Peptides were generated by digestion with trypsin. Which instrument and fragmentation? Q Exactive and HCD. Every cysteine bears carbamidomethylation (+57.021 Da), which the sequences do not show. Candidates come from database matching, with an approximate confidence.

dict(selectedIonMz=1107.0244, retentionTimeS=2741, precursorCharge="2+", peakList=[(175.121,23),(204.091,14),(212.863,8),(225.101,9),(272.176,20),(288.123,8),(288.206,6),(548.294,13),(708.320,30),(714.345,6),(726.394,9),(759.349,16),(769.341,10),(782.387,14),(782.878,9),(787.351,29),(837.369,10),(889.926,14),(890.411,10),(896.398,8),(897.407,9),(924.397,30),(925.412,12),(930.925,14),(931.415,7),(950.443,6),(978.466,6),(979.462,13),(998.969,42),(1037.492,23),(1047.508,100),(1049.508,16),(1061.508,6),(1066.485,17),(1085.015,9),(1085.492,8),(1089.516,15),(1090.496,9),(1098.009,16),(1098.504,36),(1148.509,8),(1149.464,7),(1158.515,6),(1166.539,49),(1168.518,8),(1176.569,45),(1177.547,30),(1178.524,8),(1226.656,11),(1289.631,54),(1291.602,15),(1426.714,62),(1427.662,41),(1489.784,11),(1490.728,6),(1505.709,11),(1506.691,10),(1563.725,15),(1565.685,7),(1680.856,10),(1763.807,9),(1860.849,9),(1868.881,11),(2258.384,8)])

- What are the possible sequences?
  1) TDAFSQHHLEPLECPFER	0.99

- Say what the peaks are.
  175.12 y(1); 548.29 y(4); 708.32 y(5); 837.37 y(6); 950.44 y(7); 1047.51 y(8); 1176.57 y(9); 1289.63 y(10); 1426.71 y(11); 1563.73 y(12); 782.39 y(12)(2+); 889.93 y(14)(2+); 998.97 y(16)(2+); 288.12 b(3); 787.35 b(7); 924.40 b(8); 1037.49 b(9); 1166.54 b(10); 1505.71 b(13); 1158.52 y(9)-18; 769.34 b(7)-18; 1148.51 b(10)-18; 759.35 a(7); 1098.01 prec-18(2+); 1098.50 prec-17(2+)

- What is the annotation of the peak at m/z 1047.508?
  It is y(8) at m/z 1047.508: the last 8 residues (PLECPFER), charge 1+.

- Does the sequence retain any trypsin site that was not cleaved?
  Zero.

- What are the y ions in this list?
  y1, y4, y5, y6, y7, y8, y9, y10, y11, y12, y14 and y16.